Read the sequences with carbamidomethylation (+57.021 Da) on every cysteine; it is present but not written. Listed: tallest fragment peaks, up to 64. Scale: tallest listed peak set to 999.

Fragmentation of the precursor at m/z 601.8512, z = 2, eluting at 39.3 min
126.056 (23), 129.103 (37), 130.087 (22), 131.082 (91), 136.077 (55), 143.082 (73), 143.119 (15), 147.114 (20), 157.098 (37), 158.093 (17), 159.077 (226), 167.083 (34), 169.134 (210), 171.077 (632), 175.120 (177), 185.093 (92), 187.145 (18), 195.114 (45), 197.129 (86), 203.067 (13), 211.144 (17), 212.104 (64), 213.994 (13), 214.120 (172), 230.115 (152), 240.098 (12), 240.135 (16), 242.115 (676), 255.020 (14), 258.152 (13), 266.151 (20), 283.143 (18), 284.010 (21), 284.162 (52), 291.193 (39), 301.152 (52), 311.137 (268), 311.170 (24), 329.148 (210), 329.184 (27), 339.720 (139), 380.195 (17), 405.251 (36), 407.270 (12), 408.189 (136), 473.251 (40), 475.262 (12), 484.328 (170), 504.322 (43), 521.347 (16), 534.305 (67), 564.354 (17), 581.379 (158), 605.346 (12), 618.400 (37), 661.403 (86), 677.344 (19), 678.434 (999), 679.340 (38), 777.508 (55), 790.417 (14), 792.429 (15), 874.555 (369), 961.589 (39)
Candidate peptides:
  [Acetyl]-GAASPVPPPLVR, probability 0.99
Mods: acetylation on the N-terminus
Elemental formula: C55H91N15O15
Calculated mass: 1201.6819 Da
Share of listed intensity explained: 89%
Cleavages seen: 8 of 11
Identified fragments: 175.120: y1, 484.328: y4, 581.379: y5, 678.434: y6, 339.720: y6^2, 777.508: y7, 874.555: y8, 961.589: y9, 171.077: b2, 242.115: b3, 329.148: b4, 158.093: y1-NH3, 564.354: y5-NH3, 661.403: y6-NH3, 311.137: b4-H2O, 408.189: b5-H2O, 143.082: a2, 214.120: a3, 301.152: a4, 131.082: internal-AS-CO, 157.098: internal-SP-CO, 159.077: internal-AS, 167.083: internal-SP-H2O, 169.134: internal-PV-CO, 185.093: internal-SP, 195.114: internal-PP, 197.129: internal-PV, 211.144: internal-PL, 212.104: internal-AAS-H2O, 230.115: internal-AAS, 266.151: internal-SPV-H2O, 284.162: internal-SPV, 405.251: internal-PPPL, 407.270: internal-PPLV, 504.322: internal-PPPLV

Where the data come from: The sample material stems from Homo sapiens. Proteins were digested with trypsin. Ion dissociation was performed by HCD.